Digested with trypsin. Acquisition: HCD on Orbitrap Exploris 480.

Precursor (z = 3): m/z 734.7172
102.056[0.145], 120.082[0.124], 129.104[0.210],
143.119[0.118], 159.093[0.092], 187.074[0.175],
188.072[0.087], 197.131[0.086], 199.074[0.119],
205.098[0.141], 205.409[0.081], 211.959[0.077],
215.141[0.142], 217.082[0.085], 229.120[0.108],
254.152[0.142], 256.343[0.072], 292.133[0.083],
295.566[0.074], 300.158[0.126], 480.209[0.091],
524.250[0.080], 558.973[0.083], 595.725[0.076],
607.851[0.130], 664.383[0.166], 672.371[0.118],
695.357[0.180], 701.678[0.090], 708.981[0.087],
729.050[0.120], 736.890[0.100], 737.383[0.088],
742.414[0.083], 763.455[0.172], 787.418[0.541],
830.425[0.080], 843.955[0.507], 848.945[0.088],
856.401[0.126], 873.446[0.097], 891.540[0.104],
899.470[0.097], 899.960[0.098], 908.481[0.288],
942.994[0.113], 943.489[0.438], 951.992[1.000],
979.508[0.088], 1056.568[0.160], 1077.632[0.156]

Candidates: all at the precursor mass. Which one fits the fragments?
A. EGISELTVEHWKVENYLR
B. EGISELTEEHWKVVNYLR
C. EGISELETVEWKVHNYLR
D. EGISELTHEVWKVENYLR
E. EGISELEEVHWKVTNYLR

EGISELTEEHWKVVNYLR, candidate B. b and y ion matches: 7 for A, 13 for B, 7 for C, 7 for D and 6 for E.

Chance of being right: 0.99
Peak assignments: 664.383 y5, 763.455 y6, 891.540 y7, 1077.632 y8, 607.851 y9(2+), 672.371 y10(2+), 736.890 y11(2+), 787.418 y12(2+), 843.955 y13(2+), 908.481 y14(2+), 951.992 y15(2+), 187.074 b2, 300.158 b3, 899.470 y14-H2O(2+), 899.960 y14-NH3(2+), 942.994 y15-H2O(2+), 943.489 y15-NH3(2+), 102.056 a1, 729.050 parent-NH3(3+), 197.131 LT-H2O internal, 199.074 SE-H2O internal, 215.141 LT internal, 217.082 SE internal, 159.093 imm. W